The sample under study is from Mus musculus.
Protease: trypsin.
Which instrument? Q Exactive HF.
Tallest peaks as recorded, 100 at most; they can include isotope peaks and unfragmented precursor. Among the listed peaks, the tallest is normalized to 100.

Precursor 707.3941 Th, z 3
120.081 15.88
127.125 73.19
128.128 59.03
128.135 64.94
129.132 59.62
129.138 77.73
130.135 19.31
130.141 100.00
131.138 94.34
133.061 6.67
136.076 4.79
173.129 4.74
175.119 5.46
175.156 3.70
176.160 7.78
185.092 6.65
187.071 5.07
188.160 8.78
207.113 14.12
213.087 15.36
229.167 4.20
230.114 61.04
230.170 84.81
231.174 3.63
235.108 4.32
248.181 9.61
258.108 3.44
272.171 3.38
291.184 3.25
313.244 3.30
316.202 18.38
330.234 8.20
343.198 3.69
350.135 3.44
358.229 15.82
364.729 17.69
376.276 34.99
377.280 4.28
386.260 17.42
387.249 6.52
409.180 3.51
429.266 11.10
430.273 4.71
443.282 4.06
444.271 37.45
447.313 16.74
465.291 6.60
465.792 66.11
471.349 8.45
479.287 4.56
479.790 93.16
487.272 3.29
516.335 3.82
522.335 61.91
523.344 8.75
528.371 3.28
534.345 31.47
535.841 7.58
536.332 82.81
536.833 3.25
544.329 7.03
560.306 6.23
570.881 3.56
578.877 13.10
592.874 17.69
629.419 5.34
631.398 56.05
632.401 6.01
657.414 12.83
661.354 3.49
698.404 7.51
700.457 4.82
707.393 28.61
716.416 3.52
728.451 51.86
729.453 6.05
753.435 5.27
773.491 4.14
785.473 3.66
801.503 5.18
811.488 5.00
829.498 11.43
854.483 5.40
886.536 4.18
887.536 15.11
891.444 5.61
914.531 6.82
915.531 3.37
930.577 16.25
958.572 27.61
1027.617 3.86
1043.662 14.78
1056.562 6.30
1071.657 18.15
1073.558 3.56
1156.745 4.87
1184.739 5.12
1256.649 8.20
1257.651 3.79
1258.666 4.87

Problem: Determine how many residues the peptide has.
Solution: 16 residues.

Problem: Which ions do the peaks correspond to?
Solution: 376.28: y1 +K[TMT6plex], 447.31: y2 +A, 534.35: y3 +S, 631.40: y4 +P, 316.20: y4 2+, 471.35: b2 +LK[TMT6plex], 528.37: b3 +G, 657.41: b4 +E, 728.45: b5 +A, 364.73: b5 2+, 829.50: b6 +T, 516.34: y3-H2O, 811.49: b6-H2O, 629.42: a4, 700.46: a5, 801.50: a6, 707.39: prec 3+, 258.11: int(GEA), 350.14: int(SFD), 544.33: int(K[TMT6plex]GE), 120.08: immonium F, 230.17: whole tag, 127.13: reporter ion, 128.13: reporter ion, 128.14: reporter ion, 129.13: reporter ion, 129.14: reporter ion, 130.14: reporter ion, 130.14: reporter ion, 131.14: reporter ion, 231.17: whole tag 13C, 377.28: y1 13C, 632.40: y4 13C, 729.45: b5 13C

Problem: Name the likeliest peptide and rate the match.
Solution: LK[TMT6plex]GEATVSFDDPPSAK[TMT6plex]
Confidence in the match: very high

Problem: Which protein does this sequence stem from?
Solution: RNA-binding protein FUS (Fus, P56959), residues 326 to 341; the same sequence is also encoded elsewhere (other genes: 2).